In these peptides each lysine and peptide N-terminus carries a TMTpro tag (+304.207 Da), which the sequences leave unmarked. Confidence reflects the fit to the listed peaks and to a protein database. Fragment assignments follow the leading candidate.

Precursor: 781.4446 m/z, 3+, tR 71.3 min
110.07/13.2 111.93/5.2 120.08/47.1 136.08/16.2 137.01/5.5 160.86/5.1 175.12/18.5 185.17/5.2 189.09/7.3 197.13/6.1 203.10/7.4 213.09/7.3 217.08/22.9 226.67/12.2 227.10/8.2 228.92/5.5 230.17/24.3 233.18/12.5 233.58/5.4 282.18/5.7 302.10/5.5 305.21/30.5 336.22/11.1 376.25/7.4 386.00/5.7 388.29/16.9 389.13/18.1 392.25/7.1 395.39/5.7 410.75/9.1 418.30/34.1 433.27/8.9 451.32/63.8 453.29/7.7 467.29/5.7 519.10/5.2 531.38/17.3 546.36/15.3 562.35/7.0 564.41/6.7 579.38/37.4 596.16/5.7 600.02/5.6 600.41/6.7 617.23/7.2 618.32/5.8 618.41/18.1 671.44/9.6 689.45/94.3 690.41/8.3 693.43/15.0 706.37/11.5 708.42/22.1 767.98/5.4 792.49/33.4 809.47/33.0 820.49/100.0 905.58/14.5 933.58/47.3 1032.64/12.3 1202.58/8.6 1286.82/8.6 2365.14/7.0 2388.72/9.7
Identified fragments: y1 451.32 | y2 579.38 | y3 708.42 | y4 809.47 | b1 418.30 | b2 531.38 | b3 618.41 | b4 689.45 | b5 820.49 | b6 933.58 | b7 1032.64 | y2-NH3 562.35 | y3-H2O 690.41 | b3-H2O 600.41 | b4-H2O 671.44 | a5 792.49 | a6 905.58 | int. SE-CO 189.09 | int. SE 217.08 | int. EGD 302.10 | int. SEGD 389.13 | whole tag 305.21
Top candidate: LLSAMLVSEGDLTEQK
Probability correct: 99%
Modified residues: only the fixed ones
Calculated monoisotopic mass: 2341.3060 Da
Intensity explained: 61%
Bonds covered: 11 of 15
Protein match: Sister chromatid cohesion protein PDS5 homolog A (PDS5A, Q29RF7)
Order taken from the database: S8-L12

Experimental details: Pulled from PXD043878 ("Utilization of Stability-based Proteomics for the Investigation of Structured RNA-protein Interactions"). The sample was sourced from Homo sapiens. Sample details: strain: LNCaP; material: nuclear lysate. Enzymatic digestion was performed using trypsin. Setup: Orbitrap Exploris 480, HCD.